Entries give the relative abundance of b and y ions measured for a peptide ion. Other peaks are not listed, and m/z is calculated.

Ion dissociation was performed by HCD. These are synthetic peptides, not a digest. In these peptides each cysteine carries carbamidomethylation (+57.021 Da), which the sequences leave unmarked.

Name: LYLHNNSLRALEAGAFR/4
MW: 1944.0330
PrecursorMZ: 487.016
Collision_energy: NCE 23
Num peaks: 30
175.119 2 y1
197.116 2 y3²⁺
225.627 3 y4²⁺
261.145 6 y5²⁺
277.155 11 b2
322.187 12 y2
393.224 8 y3
421.711 1 b7²⁺
450.246 27 y4
475.593 10 b12³⁺
478.253 3 b8²⁺
495.778 2 y9²⁺
499.272 2 b13³⁺
518.279 2 b14³⁺
519.274 22 y14³⁺
521.283 15 y5
552.320 7 y10²⁺
556.304 1 b9²⁺
556.969 100 y15³⁺
591.823 6 b10²⁺
595.836 7 y11²⁺
611.324 86 y16³⁺
648.365 8 b11²⁺
650.326 3 y6
652.857 4 y12²⁺
709.879 14 y13²⁺
712.886 36 b12²⁺
748.404 8 b13²⁺
776.915 7 b14²⁺
778.408 5 y14²⁺

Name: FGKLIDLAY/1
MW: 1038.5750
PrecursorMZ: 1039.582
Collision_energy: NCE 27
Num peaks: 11
253.118 1 y2
333.192 29 b3
446.276 72 b4
559.360 79 b5
594.313 2 y5
674.387 80 b6
707.397 2 y6
787.471 85 b7
835.492 7 y7
858.508 100 b8
892.514 3 y8

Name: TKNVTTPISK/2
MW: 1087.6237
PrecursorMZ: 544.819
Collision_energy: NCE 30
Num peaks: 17
147.113 11 y1
230.150 2 b2
234.145 27 y2
344.193 28 b3
347.229 1 y3
371.708 3 b7²⁺
443.261 19 b4
444.282 35 y4
494.295 16 y9²⁺
545.329 69 y5
645.357 12 b6
646.377 42 y6
742.409 1 b7
745.445 100 y7
855.493 7 b8
942.525 3 b9
987.583 3 y9

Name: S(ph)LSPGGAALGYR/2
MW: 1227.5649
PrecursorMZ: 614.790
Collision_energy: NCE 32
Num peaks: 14
175.119 5 y1
281.090 21 b2
338.182 2 y2
368.122 12 b3
395.204 9 y3
431.233 52 y9²⁺
474.749 7 y10²⁺
508.288 8 y4
579.325 10 y5
650.362 4 y6
707.383 16 y7
764.405 39 y8
861.458 100 y9
948.490 10 y10

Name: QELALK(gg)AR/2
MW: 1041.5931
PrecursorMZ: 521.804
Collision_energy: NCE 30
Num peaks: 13
175.119 11 y1
246.156 29 y2
258.108 24 b2
301.193 6 y4²⁺
336.711 10 y5²⁺
371.193 14 b3
393.253 8 y6²⁺
442.230 5 b4
488.294 74 y3
601.378 84 y4
672.415 100 y5
785.499 82 y6
914.542 10 y7

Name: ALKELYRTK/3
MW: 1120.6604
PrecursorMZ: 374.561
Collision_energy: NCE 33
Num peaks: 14
147.113 4 y1
185.128 6 b2
248.160 5 y2
284.166 2 y4²⁺
340.708 4 y5²⁺
404.262 11 y3
405.229 9 y6²⁺
442.266 6 b4
469.277 26 y7²⁺
525.819 3 y8²⁺
567.325 42 y4
680.409 63 y5
809.452 100 y6
937.547 5 y7